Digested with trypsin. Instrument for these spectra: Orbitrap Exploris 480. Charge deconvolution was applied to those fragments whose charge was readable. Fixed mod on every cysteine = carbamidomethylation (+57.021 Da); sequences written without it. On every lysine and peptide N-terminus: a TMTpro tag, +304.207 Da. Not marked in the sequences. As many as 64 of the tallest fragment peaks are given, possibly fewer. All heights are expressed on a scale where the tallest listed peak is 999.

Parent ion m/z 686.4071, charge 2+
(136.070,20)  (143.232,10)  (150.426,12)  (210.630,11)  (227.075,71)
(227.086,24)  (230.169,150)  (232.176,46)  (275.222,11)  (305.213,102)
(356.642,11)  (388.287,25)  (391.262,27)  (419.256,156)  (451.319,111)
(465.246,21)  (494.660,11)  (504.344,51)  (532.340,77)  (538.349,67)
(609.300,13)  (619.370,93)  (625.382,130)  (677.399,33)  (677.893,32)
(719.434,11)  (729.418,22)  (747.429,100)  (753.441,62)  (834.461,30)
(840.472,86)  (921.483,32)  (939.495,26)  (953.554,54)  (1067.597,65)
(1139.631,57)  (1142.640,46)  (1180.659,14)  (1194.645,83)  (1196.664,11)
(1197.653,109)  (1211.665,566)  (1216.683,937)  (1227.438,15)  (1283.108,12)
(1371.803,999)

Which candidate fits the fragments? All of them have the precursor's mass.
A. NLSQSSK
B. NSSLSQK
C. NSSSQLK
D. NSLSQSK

NLSQSSK, candidate A.

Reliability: firm, 99%
Fragment ions: 451.319 is y1; 538.349 is y2; 625.382 is y3; 753.441 is y4; 840.472 is y5; 953.554 is y6; 419.256 is b1; 532.340 is b2; 619.370 is b3; 747.429 is b4; 834.461 is b5; 729.418 is b4-H2O; 391.262 is a1; 504.344 is a2; 719.434 is a4; 677.399 is precursor-H2O++; 677.893 is precursor-NH3++; 1371.803 is precursor; 305.213 is intact tag